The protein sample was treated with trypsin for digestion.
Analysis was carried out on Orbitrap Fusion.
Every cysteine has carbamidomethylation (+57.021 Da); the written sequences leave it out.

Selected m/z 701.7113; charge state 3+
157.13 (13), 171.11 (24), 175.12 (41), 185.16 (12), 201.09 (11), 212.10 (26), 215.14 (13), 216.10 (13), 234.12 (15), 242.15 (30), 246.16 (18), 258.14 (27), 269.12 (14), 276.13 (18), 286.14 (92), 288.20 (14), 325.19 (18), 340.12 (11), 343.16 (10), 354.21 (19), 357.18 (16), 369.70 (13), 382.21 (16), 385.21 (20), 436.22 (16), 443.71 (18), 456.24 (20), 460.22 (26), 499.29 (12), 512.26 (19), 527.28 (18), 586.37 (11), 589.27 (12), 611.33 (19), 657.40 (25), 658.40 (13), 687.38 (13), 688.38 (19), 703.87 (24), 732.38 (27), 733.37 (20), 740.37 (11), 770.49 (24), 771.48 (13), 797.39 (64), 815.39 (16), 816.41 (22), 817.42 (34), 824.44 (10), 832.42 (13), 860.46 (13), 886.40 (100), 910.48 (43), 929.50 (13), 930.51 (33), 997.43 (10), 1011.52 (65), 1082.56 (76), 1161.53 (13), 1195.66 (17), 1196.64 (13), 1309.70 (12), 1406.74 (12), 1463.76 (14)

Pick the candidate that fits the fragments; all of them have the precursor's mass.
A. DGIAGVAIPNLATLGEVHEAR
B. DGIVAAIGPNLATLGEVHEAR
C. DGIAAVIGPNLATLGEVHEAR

Option B, DGIVAAIGPNLATLGEVHEAR. Matched ions (b and y): 16 for A, 21 for B and 19 for C.

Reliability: 0.99
Explained peaks:
- y1, 175.12
- y2, 246.16
- y4, 512.26
- y5, 611.33
- y6, 740.37
- y7, 797.39
- y8, 910.48
- y9, 1011.52
- y10, 1082.56
- y11, 1195.66
- y12, 1309.70
- y13, 1406.74
- y13^2, 703.87
- y14, 1463.76
- y14^2, 732.38
- y16^2, 824.44
- b3, 286.14
- b4, 385.21
- b5, 456.24
- b6, 527.28
- b19^2, 929.50
- a3, 258.14
- a6, 499.29
- internal-GI, 171.11
- internal-EA, 201.09
- internal-PN, 212.10
- internal-TL, 215.14
- internal-VAA, 242.15
- internal-GPN, 269.12
- internal-PNL, 325.19
- internal-IGPN, 382.21